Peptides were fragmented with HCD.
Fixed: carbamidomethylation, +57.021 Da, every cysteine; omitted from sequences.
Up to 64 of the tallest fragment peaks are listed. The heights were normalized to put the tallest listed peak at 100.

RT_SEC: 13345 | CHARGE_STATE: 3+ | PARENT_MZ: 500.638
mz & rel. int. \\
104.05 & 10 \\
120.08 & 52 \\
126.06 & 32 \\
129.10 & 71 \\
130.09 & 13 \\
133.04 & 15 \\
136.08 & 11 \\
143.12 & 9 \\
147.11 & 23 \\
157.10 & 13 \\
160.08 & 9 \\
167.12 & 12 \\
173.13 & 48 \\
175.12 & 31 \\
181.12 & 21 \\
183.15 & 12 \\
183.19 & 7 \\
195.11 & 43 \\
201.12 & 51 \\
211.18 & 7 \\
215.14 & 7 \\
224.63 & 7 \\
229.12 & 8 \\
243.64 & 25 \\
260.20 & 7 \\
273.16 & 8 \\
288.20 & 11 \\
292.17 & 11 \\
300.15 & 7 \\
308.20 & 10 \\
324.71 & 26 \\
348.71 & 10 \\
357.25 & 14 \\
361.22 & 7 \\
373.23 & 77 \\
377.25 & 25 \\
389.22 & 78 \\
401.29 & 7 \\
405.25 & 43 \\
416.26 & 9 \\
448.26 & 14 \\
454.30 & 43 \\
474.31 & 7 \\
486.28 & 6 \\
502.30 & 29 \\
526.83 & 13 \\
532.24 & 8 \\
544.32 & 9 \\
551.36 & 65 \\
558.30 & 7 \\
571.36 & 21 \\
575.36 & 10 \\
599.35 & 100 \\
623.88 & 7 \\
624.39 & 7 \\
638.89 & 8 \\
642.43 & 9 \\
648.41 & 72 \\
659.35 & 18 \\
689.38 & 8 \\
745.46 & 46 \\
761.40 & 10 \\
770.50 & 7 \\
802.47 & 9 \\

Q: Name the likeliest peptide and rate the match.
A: GVPPPPPLPPPPPIK, probability 99%

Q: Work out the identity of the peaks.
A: a_2 129.10, y_1-NH3 130.09, y_1 147.11, b_2 157.10, y_2 260.20, internal-PPP 292.17, internal-PPL 308.20, y_6++ 324.71, y_3 357.25, y_7++ 373.23, internal-PPPP 389.22, internal-PPPL 405.25, b_5 448.26, y_4 454.30, internal-PPPPL 502.30, y_10++ 526.83, y_5 551.36, y_11++ 575.36, internal-PPPPPL 599.35, y_12++ 623.88, y_6 648.41, y_7 745.46

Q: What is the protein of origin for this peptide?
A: FH1/FH2 domain-containing protein 1 (FHOD1, Q9Y613), residues 581 to 595.

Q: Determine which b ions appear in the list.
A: b2 and b5.

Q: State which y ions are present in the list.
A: y1, y2, y3, y4, y5, y6, y7, y10, y11 and y12.

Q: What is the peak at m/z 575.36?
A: m/z 575.36, ion y_11++, the last 11 residues (PPPLPPPPPIK), charge 2+.